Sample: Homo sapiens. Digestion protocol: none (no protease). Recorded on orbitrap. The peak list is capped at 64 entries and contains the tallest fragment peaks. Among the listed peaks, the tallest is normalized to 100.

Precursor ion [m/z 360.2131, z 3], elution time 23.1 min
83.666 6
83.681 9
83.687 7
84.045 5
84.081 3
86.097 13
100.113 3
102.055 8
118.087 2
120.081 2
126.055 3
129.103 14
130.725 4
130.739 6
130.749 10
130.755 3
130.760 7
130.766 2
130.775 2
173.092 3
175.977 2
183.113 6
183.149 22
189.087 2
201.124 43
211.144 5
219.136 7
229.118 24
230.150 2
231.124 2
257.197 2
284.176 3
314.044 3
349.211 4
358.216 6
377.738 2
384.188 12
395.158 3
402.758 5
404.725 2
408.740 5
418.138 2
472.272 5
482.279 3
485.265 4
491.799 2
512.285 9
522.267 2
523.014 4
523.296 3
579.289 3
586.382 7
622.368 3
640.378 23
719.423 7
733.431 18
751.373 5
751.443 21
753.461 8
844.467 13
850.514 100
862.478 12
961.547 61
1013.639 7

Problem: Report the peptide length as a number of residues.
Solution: Length: 9 residues.

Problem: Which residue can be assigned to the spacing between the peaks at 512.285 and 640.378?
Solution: Measured gap 128.093 versus residue mass 128.095: a match to lysine (K).

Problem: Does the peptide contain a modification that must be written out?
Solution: No, there is none to report.

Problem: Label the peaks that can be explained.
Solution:
mz,ion
118.087,y1
384.188,y3
512.285,y4
640.378,y5
753.461,y6
850.514,y7
229.118,b2
284.176,b5²⁺
961.547,b8
622.368,y5-H2O
472.272,b8-H2O²⁺
201.124,a2
183.149,internal PI-CO
211.144,internal PI
257.197,internal KK
523.296,internal KKHE
733.431,internal PIKKHE
84.045,E-H2O immonium
84.081,K-NH3 immonium
86.097,L/I immonium
102.055,E immonium

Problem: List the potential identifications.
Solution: VEPIKKHEV (confidence 0.99)

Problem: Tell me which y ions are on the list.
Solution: y1, y3, y4, y5, y6 and y7.

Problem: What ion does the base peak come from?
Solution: The ion y7 accounts for m/z 850.514: the last 7 residues (PIKKHEV), charge 1+.